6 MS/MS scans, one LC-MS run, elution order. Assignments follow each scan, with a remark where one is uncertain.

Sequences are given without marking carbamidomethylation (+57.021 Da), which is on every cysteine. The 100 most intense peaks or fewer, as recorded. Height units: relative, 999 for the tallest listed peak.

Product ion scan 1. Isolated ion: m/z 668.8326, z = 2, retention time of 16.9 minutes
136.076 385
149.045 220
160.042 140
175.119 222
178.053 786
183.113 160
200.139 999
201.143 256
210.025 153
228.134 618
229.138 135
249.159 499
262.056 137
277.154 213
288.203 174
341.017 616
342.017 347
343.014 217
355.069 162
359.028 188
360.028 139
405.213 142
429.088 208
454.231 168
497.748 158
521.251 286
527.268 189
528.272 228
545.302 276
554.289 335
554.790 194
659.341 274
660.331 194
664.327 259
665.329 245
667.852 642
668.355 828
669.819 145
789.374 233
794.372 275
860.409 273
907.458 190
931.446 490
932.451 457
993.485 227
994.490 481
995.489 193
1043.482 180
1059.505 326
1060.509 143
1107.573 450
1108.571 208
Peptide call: LYQAAEDQELR at M+1
Chance of being right: 99%
Peaks accounted for: 136.076 [Imm-Y], 175.119 [y1], 249.159 [a2], 277.154 [b2], 288.203 [y2], 405.213 [b3], 521.251 [y9-18^2], 528.272 [y4-17], 545.302 [y4], 660.331 [y5], 789.374 [y6], 860.409 [y7], 931.446 [y8], 932.451 [y8+i], 1059.505 [y9], 1060.509 [y9+i]

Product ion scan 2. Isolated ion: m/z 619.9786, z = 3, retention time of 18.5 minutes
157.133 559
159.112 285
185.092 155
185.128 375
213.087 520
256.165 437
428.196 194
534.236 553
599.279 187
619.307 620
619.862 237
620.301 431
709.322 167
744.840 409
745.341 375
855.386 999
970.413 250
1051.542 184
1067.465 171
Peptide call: ALAIAGVM[Oxidation]GGEHSGVNTEK at M+1
Chance of being right: 60%
Peaks accounted for: 157.133 [a2], 185.128 [b2], 256.165 [b3], 709.322 [y14^2], 744.840 [y15^2], 745.341 [y15^2+i]

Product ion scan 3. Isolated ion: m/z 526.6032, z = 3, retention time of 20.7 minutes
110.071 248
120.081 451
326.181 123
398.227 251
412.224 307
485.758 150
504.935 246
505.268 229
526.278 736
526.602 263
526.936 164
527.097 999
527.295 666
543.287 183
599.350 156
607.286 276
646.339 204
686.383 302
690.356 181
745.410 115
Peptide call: RLSIESHFIDGM[Oxidation]R at M+1
Chance of being right: 80%
Peaks accounted for: 110.071 [Imm-H], 120.081 [Imm-F], 412.224 [b7^2], 485.758 [b8^2], 504.935 [precursor-64^3], 505.268 [precursor-64^3+i], 543.287 [y5-64], 599.350 [b5], 607.286 [y5], 686.383 [b6], 690.356 [y6-64]

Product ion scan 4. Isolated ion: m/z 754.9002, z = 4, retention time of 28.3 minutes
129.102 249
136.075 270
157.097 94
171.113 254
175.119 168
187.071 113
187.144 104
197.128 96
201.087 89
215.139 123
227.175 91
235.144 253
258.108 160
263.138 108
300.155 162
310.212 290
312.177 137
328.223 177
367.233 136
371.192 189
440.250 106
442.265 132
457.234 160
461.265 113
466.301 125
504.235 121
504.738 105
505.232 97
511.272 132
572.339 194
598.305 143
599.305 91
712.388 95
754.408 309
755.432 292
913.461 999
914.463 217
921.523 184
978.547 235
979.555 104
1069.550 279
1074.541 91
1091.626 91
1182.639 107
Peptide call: LGEAVASLKPGLQDAEDTELGPLISAQHR at M+1
Chance of being right: 90%
Peaks accounted for: 171.113 [b2], 175.119 [y1], 258.108 [int GEA], 300.155 [b3], 312.177 [y2], 371.192 [b4], 461.265 [y8^2], 511.272 [y4], 598.305 [y5], 599.305 [y5+i], 921.523 [y8], 978.547 [y9], 979.555 [y9+i], 1091.626 [y10]

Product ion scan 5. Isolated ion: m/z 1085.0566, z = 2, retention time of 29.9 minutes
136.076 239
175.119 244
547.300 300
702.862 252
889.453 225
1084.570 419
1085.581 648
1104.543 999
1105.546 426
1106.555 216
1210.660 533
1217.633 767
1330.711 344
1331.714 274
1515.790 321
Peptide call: IYSSTTNALINTGDGIGMALR at M+1
Chance of being right: 90%
Peaks accounted for: 136.076 [Imm-Y], 175.119 [y1], 547.300 [y5], 889.453 [y9], 1104.543 [y11], 1105.546 [y11+i], 1106.555 [y11+2i], 1217.633 [y12], 1330.711 [y13], 1331.714 [y13+i], 1515.790 [y15]

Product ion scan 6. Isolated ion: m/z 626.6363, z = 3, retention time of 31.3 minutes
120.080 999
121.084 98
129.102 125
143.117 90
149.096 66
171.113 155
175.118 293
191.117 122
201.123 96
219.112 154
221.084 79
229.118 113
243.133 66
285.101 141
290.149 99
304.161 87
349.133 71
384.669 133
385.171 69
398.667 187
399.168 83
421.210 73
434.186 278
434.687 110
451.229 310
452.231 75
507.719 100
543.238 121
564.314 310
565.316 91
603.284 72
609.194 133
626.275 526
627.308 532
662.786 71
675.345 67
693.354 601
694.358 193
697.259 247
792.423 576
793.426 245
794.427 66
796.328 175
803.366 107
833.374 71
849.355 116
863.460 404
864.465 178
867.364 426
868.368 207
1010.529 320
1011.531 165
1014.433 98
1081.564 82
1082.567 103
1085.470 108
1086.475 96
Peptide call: M[Oxidation]HGPEEVAFAAEIFSQV
Chance of being right: 60%
Peaks accounted for: 120.080 [Imm-F], 121.084 [Imm-F+i], 143.117 [int VA-28], 171.113 [int VA], 191.117 [int AF-28], 219.112 [int AF], 229.118 [y2-17], 243.133 [int EI], 285.101 [b2], 290.149 [int AFA], 349.133 [b6^2], 398.667 [b7^2], 399.168 [b7^2+i], 434.186 [b8^2], 434.687 [b8^2+i], 507.719 [b9^2], 543.238 [b10^2], 697.259 [b6], 796.328 [b7], 803.366 [b8-64], 849.355 [b8-18], 867.364 [b8], 868.368 [b8+i], 1014.433 [b9], 1085.470 [b10], 1086.475 [b10+i]

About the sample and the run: Experimental condition: material: biological traces on historical clothing; extract: SDS-PAGE single band, trypsin digest. Digestion protease: trypsin. Instrument used: Orbitrap Astral.